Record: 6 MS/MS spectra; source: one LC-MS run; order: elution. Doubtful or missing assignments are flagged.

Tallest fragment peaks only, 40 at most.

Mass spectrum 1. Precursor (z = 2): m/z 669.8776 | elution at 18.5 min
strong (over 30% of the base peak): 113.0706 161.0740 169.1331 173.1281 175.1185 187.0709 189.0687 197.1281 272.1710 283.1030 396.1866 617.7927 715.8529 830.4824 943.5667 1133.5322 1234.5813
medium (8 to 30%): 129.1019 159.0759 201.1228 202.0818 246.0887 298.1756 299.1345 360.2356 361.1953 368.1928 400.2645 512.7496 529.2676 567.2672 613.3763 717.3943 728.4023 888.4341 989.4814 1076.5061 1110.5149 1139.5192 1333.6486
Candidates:
#1 GN[-17.0265]GAILINKDGKR: 0.70
#2 something else: 0.30
Precursor neutral mass: 1337.741 Da
Fragment annotation:
175.1185 → y1
283.1030 → b4
360.2356 → y3
368.1928 → a5
396.1866 → b5
717.3943 → y6
830.4824 → y7
943.5667 → y8

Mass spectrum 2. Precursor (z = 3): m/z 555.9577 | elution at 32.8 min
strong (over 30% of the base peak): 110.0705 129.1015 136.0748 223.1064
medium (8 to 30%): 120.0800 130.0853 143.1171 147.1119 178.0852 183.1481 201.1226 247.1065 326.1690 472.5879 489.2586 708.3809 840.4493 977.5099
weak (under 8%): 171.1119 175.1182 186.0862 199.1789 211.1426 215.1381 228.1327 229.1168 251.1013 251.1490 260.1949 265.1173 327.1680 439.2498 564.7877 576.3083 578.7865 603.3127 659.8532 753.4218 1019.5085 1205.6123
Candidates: no reliable match
Precursor neutral mass: 1664.851 Da

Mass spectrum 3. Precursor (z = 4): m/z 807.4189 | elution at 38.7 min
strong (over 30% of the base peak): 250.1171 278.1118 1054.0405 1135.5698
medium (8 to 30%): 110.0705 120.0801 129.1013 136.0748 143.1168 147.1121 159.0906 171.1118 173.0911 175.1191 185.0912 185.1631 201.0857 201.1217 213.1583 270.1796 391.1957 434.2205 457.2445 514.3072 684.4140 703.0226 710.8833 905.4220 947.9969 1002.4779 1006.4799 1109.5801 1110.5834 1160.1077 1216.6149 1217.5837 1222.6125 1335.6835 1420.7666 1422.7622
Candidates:
#1 AETTTSFGIVIPDSAGEKPDQGEVIAVGPGKR: 0.90
Calculated mass: 3225.6517 Da
Precursor neutral mass: 3225.646 Da
Fragment annotation:
120.0801 → imm(F)
173.0911 → a2
175.1191 → y1
201.0857 → b2
270.1796 → int GIV
514.3072 → y5
684.4140 → y7
703.0226 → y21^3+
947.9969 → y19^2+
1054.0405 → y21^2+
1110.5834 → y22^2+
1160.1077 → y23^2+
1422.7622 → y14

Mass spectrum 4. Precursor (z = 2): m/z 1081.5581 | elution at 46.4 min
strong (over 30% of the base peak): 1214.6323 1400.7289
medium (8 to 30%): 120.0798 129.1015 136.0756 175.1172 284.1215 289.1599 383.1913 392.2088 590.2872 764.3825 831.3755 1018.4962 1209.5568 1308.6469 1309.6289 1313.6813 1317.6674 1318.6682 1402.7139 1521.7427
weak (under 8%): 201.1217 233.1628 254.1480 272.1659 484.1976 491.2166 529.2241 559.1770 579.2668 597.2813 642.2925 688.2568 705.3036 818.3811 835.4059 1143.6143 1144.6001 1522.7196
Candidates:
#1 IFTEDGVSVPVTVLDVSN[+0.9840]NR: 0.90
Calculated mass: 2161.0903 Da
Precursor neutral mass: 2161.102 Da
Fragment annotation:
120.0798 → imm(F)
175.1172 → y1
201.1217 → int VT
233.1628 → a2
289.1599 → y2
491.2166 → y4
590.2872 → y5
705.3036 → y6
818.3811 → y7
831.3755 → b8-18
1018.4962 → y9
1144.6001 → b11
1214.6323 → y11
1313.6813 → y12
1400.7289 → y13

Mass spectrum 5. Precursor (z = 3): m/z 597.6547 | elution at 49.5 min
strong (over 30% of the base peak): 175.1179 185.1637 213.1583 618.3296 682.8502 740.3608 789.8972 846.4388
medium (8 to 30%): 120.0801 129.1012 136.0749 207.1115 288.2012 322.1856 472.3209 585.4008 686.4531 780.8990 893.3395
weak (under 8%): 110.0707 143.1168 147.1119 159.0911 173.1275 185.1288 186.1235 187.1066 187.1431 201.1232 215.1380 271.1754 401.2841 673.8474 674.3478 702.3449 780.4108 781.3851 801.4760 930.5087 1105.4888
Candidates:
#1 VLVDEPSVEDTIAILR with a sodium ion in place of a proton (+21.982 Da); the site is not settled: 0.90
Precursor neutral mass: 1789.942 Da
Fragment annotation:
175.1179 → y1
185.1288 → int IA
185.1637 → a2
187.1066 → int SV
187.1431 → int TI-28
213.1583 → b2
215.1380 → int TI
271.1754 → y2-17
288.2012 → y2
401.2841 → y3
472.3209 → y4
585.4008 → y5
673.8474 → y12-18^2+
674.3478 → y12-18^2+ 13C
682.8502 → y12^2+
686.4531 → y6
740.3608 → y13^2+
780.8990 → y14-18^2+
781.3851 → y14-17^2+
789.8972 → y14^2+
801.4760 → y7
846.4388 → y15^2+
1105.4888 → b10

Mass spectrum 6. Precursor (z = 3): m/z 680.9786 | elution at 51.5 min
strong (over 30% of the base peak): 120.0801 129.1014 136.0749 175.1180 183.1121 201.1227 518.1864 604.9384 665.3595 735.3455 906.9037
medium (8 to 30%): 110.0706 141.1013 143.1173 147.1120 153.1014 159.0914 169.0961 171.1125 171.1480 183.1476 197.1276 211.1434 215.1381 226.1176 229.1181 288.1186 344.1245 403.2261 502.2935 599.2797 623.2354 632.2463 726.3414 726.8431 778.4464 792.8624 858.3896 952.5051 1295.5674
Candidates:
#1 EVPMDPQLAEDIYVLDR with a calcium ion in place of two protons (+37.947 Da); the site is not settled: 0.90
Precursor neutral mass: 2039.914 Da
Fragment annotation:
136.0749 → imm(Y)
175.1180 → y1
197.1276 → int VP
201.1227 → a2
226.1176 → int PQ
229.1181 → b2
403.2261 → y3
502.2935 → y4
604.9384 → y15^3+
665.3595 → y5
778.4464 → y6
792.8624 → y13^2+
858.3896 → y14^2+
906.9037 → y15^2+

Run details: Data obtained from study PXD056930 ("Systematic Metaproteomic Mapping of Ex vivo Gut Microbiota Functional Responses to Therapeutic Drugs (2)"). The study tests how 312 therapeutic compounds affect the metaproteomes of six ex vivo cultured human gut microbiota, looking at functional redundancy and antimicrobial resistance proteins. This deposit holds two label-free runs from the drug-screen plates. Sample details: organism: human gut metagenome; material: feces (ex vivo cultured gut microbiota). The peptides result from digestion with trypsin. For these measurements the instrument was Orbitrap Exploris 480 and fragmentation was done by HCD.